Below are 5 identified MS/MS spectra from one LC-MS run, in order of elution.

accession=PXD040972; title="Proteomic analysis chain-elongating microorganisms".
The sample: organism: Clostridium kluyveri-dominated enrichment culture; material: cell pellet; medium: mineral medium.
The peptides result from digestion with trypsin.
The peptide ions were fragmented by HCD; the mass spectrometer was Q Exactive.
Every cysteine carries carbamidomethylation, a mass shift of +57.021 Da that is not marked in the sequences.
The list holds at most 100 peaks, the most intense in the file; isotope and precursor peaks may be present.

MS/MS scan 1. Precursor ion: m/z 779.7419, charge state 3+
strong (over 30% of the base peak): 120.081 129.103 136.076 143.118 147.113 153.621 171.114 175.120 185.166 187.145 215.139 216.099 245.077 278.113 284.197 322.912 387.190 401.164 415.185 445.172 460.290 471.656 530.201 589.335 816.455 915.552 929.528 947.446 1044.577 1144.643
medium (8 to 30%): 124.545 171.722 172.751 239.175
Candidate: LGIVYNTSETNSQIQVENAKK isolated at M+1
Confidence: 85%
Fragment ions:
* 147.113 = y1
* 460.290 = y4
* 589.335 = y5
* 816.455 = y7
* 929.528 = y8
* 1144.643 = y10
* 171.114 = b2
* 284.197 = b3
* 129.103 = y1-H2O
* 143.118 = a2
* 136.076 = imm. Y

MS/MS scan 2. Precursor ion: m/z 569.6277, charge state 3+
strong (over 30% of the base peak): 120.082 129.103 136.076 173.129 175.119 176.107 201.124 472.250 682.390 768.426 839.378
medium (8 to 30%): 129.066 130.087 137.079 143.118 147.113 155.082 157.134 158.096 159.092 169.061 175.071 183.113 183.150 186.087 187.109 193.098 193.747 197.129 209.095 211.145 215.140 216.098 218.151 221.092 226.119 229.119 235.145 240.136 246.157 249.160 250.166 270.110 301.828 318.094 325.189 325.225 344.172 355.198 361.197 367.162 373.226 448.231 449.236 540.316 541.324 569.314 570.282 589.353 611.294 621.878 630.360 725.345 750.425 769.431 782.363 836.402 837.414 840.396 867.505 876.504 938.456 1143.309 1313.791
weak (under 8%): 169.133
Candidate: KPVSQLDVGGNYSWR isolated at M+1
Confidence: 99%
Fragment ions:
* 175.119 = y1
* 361.197 = y2
* 448.231 = y3
* 611.294 = y4
* 725.345 = y5
* 782.363 = y6
* 839.378 = y7
* 938.456 = y8
* 325.225 = b3
* 540.316 = b5
* 768.426 = b7
* 867.505 = b8
* 158.096 = y1-NH3
* 344.172 = y2-NH3
* 750.425 = b7-H2O
* 136.076 = imm. Y
* 159.092 = imm. W
* 137.079 = imm. Y isotope
* 449.236 = y3 isotope
* 541.324 = b5 isotope
* 769.431 = b7 isotope

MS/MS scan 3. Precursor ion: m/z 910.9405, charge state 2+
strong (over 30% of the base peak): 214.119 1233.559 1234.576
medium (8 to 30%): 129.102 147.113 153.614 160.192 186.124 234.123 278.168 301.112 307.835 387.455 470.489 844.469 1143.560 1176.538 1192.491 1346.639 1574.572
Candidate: NVNFIGGCN[+0.9840]GNLQGISR
Confidence: 85%
Fragment ions:
* 844.469 = y8
* 1176.538 = y11
* 1233.559 = y12
* 1346.639 = y13
* 214.119 = b2
* 186.124 = a2

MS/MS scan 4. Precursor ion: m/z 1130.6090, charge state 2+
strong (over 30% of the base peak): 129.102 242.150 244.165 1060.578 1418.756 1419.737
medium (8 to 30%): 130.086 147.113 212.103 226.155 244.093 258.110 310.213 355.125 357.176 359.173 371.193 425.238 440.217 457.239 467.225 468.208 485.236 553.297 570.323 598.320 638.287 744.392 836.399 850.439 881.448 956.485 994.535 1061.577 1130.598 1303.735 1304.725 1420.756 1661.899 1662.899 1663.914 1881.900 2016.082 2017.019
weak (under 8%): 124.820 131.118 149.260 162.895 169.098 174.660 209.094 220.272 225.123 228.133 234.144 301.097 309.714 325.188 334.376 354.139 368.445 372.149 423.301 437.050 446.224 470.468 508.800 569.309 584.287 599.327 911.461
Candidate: IQENLPNFPIVLHGASAVDPK isolated at M+1
Confidence: 99%
Fragment ions:
* 147.113 = y1
* 244.165 = y2
* 744.392 = y8
* 881.448 = y9
* 994.535 = y10
* 1303.735 = y13
* 1661.899 = y16
* 242.150 = b2
* 371.193 = b3
* 485.236 = b4
* 598.320 = b5
* 956.485 = b8
* 129.102 = y1-H2O
* 130.086 = y1-NH3
* 226.155 = y2-H2O
* 225.123 = b2-NH3
* 467.225 = b4-H2O
* 468.208 = b4-NH3
* 457.239 = a4
* 570.323 = a5
* 212.103 = internal-PN
* 228.133 = internal-NL
* 244.093 = internal-EN
* 258.110 = internal-QE
* 310.213 = internal-PIV
* 325.188 = internal-NLP
* 354.139 = internal-QEN-H2O
* 357.176 = internal-ENL
* 359.173 = internal-PNF
* 372.149 = internal-QEN
* 569.309 = internal-PNFPI
* 599.327 = b5 isotope
* 1662.899 = y16 isotope
* 1663.914 = y16 2nd isotope

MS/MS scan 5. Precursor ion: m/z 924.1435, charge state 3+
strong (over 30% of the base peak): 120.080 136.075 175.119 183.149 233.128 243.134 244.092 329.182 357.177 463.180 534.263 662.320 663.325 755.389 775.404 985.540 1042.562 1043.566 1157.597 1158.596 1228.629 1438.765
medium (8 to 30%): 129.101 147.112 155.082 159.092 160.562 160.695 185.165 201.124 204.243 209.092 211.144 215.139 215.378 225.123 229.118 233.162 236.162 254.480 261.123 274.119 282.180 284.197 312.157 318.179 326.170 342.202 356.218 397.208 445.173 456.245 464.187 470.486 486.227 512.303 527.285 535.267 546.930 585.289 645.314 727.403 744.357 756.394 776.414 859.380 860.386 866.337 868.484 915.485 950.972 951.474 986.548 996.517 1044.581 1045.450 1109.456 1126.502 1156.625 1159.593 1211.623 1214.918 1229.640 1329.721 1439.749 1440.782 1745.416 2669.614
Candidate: GADIVEIGIPYSDPLADGPIIQGSSQR isolated at M+2
Confidence: 99%
Fragment ions:
* 175.119 = y1
* 534.263 = y5
* 662.320 = y6
* 775.404 = y7
* 985.540 = y9
* 1042.562 = y10
* 1157.597 = y11
* 1228.629 = y12
* 1438.765 = y14
* 950.972 = y18++
* 244.092 = b3
* 357.177 = b4
* 456.245 = b5
* 585.289 = b6
* 755.389 = b8
* 868.484 = b9
* 329.182 = a4
* 155.082 = internal-GP
* 183.149 = internal-IP-CO
* 201.124 = internal-DI-CO
* 211.144 = internal-IP
* 215.139 = internal-EI-CO
* 225.123 = internal-EI-H2O
* 229.118 = internal-DI
* 233.128 = internal-PY-CO
* 243.134 = internal-EI
* 261.123 = internal-PY
* 282.180 = internal-PLA
* 284.197 = internal-IGI
* 326.170 = internal-DPL
* 342.202 = internal-IVE
* 397.208 = internal-DPLA
* 463.180 = internal-PYSD
* 136.075 = imm. Y
* 464.187 = internal-PYSD isotope
* 535.267 = y5 isotope
* 663.325 = y6 isotope
* 756.394 = b8 isotope
* 776.414 = y7 isotope
* 951.474 = y18++ isotope
* 986.548 = y9 isotope
* 1043.566 = y10 isotope
* 1158.596 = y11 isotope
* 1159.593 = y11 2nd isotope
* 1229.640 = y12 isotope